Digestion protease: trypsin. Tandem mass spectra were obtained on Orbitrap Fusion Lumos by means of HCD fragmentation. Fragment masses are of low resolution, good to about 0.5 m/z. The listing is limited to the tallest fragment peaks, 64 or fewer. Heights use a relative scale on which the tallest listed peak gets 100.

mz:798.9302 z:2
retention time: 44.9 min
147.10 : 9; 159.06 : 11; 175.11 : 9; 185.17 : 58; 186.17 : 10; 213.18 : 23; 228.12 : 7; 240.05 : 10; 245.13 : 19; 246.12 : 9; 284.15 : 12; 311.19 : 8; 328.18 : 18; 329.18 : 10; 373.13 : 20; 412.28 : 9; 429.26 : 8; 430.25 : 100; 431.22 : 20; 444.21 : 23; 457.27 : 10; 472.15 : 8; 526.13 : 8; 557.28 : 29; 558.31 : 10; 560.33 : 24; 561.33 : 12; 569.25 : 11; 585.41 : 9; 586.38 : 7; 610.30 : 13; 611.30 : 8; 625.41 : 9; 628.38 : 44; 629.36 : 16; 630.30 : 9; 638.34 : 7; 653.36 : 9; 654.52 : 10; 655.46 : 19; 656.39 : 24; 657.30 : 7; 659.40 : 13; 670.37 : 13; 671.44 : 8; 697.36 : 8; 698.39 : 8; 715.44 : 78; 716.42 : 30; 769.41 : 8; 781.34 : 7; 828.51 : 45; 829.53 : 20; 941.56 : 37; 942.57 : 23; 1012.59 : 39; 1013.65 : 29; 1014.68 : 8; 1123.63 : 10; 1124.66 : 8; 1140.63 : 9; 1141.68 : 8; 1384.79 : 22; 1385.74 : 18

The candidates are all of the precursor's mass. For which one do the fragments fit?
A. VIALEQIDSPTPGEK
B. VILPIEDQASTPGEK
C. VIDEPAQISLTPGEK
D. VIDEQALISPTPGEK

Option: D; peptide: VIDEQALISPTPGEK.

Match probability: 99%
Labelled peaks:
* 147.10 = y1
* 185.17 = a2
* 213.18 = b2
* 328.18 = b3
* 412.28 = y4-H2O
* 429.26 = a4
* 430.25 = y4
* 431.22 = y4 M+1
* 457.27 = b4
* 557.28 = a5
* 585.41 = b5
* 610.30 = y6-H2O
* 628.38 = y6
* 629.36 = y6 M+1
* 638.34 = b6-H2O
* 656.39 = b6
* 657.30 = b6 M+1
* 697.36 = y7-H2O
* 715.44 = y7
* 716.42 = y7 M+1
* 769.41 = b7
* 828.51 = y8
* 829.53 = y8 M+1
* 941.56 = y9
* 942.57 = y9 M+1
* 1012.59 = y10
* 1013.65 = y10 M+1
* 1123.63 = y11-NH3
* 1124.66 = y11-NH3 M+1
* 1140.63 = y11
* 1141.68 = y11 M+1
* 1384.79 = y13
* 1385.74 = y13 M+1